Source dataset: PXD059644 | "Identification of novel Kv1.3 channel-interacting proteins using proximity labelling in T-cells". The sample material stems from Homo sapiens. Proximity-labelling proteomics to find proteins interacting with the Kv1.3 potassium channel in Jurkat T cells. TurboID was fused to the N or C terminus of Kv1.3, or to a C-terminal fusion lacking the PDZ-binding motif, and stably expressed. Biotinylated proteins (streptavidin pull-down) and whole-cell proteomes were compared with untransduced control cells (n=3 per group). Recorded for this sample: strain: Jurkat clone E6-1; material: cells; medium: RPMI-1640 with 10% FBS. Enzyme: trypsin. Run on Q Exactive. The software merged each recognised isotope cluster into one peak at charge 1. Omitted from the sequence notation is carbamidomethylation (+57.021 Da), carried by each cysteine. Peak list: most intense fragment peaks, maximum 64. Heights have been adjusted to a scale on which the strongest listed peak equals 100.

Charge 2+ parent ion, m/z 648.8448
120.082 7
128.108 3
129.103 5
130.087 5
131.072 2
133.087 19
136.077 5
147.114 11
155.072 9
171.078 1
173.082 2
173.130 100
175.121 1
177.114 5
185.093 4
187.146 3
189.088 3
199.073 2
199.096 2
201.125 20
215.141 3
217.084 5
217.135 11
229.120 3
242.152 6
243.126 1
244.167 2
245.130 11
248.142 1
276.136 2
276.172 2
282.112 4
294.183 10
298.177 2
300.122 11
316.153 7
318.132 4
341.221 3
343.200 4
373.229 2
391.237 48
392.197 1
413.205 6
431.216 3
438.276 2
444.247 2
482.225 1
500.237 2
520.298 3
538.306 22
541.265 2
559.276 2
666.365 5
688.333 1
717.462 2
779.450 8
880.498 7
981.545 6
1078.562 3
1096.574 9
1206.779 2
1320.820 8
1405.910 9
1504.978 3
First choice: SLDTTLQFPFK
Match probability: 99%
Modifications: none | Formula: C61H93N13O18 | Monoisotopic mass: 1295.6762 Da | Explained intensity: 77% | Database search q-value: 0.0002 | Protein's organism: Homo sapiens | Observed mass: 1295.675 Da
Fragment assignments:
ion	m/z
y1 +K	147.114
y2 +F	294.183
y3 +P	391.237
y4 +F	538.306
y5 +Q	666.365
y6 +L	779.450
y7 +T	880.498
y8 +T	981.545
y9 +D	1096.574
b2 +SL	201.125
b3 +D	316.153
y1-H2O	129.103
y1-NH3	130.087
y2-H2O	276.172
y3-H2O	373.229
y4-H2O	520.298
y9-H2O	1078.562
b5-H2O	500.237
a2	173.130
TL-CO internal	187.146
DT-CO internal	189.088
DT-H2O internal	199.073
TL internal	215.141
DT internal	217.084
FP-CO internal	217.135
LD internal	229.120
LQ internal	242.152
FP internal	245.130
QF-CO internal	248.142
QF internal	276.136
DTT-H2O internal	300.122
DTT internal	318.132
TLQ internal	343.200
FPF internal	392.197
LDTT internal	431.216
TTLQ internal	444.247
F immonium	120.082